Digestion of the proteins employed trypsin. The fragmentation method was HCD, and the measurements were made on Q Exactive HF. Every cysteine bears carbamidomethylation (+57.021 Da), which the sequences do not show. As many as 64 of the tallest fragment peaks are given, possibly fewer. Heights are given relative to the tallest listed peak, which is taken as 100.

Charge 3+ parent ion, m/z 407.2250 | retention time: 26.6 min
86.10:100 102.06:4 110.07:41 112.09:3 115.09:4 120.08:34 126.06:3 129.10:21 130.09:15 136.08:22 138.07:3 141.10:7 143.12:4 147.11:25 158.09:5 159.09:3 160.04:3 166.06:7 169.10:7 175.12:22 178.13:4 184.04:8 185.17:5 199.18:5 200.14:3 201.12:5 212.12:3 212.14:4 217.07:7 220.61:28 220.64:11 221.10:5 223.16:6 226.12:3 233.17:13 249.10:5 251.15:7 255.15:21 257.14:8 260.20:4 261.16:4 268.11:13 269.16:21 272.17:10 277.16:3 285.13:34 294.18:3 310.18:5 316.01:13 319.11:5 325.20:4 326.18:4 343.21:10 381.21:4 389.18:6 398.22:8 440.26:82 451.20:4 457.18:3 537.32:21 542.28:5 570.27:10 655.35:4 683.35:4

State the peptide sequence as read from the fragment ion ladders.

Neutral precursor mass: 1218.653 Da, from m/z 407.2250 at charge 3+.

y series, reading in from the C-terminus, initial value water plus a proton (19.018):
y1 175.12: +156.10 = R
y2 272.17: +97.05 = P
y3 343.21: +71.04 = A
y4 440.26: +97.05 = P
y5 537.32: +97.06 = P
From: last y ion; to: whole peptide (MH+); difference: 682.34 = an unassigned stretch

b ions: N-terminus first, starting mass one proton (1.007):
b2 285.13: +284.12 = a gap, perhaps F + H
b3 398.22: +113.09 = L/I
b5 570.27: +172.05 = a gap, perhaps D + G
b6 683.35: +113.08 = L/I

So far the sequence reads {284.12}L{172.05}LPPAPR, with masses in place of the unread parts. L is written for L/I.

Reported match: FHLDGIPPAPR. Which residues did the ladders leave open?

Gap 284.12 -> FH (284.127)
Gap 172.05 -> DG (172.048)
Its calculated mass is 1218.651 Da, and the precursor gives 1218.653.

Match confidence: 99%
Fragment assignments: imm L/I 86.10 | imm H 110.07 | imm R-NH3 112.09 | imm F 120.08 | int(PA-CO) 141.10 | y1-NH3 158.09 | int(PA) 169.10 | y1 175.12 | y4-NH3++ 212.12 | y4++ 220.64 | int(HL-CO) 223.16 | int(HL) 251.15 | y2-NH3 255.15 | a2 257.14 | y5++ 269.16 | y2 272.17 | b2 285.13 | y3-H2O 325.20 | y3-NH3 326.18 | y3 343.21 | b3 398.22 | y4 440.26 | y5 537.32 | a5 542.28 | b5 570.27 | a6 655.35 | b6 683.35